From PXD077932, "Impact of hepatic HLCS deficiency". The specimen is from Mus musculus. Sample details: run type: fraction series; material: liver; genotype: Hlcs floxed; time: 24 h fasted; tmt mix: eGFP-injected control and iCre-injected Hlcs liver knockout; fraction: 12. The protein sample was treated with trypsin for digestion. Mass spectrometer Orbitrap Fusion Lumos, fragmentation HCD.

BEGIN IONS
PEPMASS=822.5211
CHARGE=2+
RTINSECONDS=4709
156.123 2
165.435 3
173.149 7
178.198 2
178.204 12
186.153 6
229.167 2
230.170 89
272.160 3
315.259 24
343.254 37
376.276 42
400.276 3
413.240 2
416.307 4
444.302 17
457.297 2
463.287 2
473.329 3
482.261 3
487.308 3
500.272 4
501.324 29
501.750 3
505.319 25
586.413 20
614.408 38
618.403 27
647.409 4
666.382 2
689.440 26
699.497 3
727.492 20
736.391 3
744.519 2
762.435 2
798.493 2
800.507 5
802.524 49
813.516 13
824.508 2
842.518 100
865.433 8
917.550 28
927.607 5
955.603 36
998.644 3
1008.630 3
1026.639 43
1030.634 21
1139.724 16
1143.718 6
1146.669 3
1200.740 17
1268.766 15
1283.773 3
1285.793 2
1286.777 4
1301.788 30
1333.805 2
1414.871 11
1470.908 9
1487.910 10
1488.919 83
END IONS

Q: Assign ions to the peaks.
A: 842.518 (b(6)); 230.170 (whole tag); 802.524 (y(5)); 1026.639 (b(8)); 376.276 (y(1)); 614.408 (b(4)); 343.254 (b(1)); 955.603 (b(7)); 1301.788 (y(10)); 501.324 (b(3)); 917.550 (y(6)); 618.403 (y(3)); 689.440 (y(4)); 505.319 (y(2)); 315.259 (a(1)); 1030.634 (y(7)); 586.413 (a(4)); 727.492 (b(5)); 444.302 (b(2)); 1200.740 (y(9)); 1139.724 (b(9)); 1268.766 (b(10)); 813.516 (p-H2O²⁺); 1143.718 (y(8)); 927.607 (a(7)); 416.307 (a(2)); 699.497 (a(5)); 487.308 (y(2)-H2O); 1283.773 (y(10)-H2O); 998.644 (a(8)); 272.160 (TGL internal); 1008.630 (b(8)-H2O); 473.329 (a(3)); 824.508 (b(6)-H2O); 413.240 (LDLA internal)

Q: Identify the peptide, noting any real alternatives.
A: (+229.16)-LTGLLDLALEK(+229.16) (99%)

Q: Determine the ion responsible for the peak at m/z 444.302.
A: m/z 444.302 corresponds to b(2), i.e. the first 2 residues (LT), charge 1+.

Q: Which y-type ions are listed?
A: y1, y2, y3, y4, y5, y6, y7, y8, y9 and y10.